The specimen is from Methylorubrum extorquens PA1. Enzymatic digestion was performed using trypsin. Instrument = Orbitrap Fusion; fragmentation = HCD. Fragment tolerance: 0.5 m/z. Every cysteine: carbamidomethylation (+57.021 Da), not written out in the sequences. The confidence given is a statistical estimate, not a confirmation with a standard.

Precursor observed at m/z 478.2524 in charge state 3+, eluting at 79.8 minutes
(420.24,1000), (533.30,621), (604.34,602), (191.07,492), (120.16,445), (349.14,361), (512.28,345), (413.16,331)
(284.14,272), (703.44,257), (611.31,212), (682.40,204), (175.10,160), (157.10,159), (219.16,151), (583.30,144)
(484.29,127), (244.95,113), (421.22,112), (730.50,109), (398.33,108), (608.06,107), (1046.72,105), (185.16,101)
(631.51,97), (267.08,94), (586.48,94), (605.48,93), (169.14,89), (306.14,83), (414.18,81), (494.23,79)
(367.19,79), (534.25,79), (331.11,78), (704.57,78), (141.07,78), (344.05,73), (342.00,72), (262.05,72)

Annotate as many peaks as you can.
y4 (420.24) | y5 (533.30) | y6 (604.34) | a2 (191.07) | F immonium (120.16) | y3 (349.14) | y7 (703.44) | y1 (175.10) | y1-H2O (157.10) | b2 (219.16) | b5-H2O (484.29) | y4 13C (421.22) | b7 (730.50) | y12²⁺ (608.06) | b12²⁺ (586.48) | y6 13C (605.48) | y5 13C (534.25) | y3-H2O (331.11) | y7 13C (704.57) | y2 (262.05)

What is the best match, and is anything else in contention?
AFPADEVVALASSR (prob. 99%)

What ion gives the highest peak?
The signal at m/z 420.24 corresponds to y4, namely the last 4 residues (ASSR), charge 1+.

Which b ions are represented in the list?
b2, b7 and b12.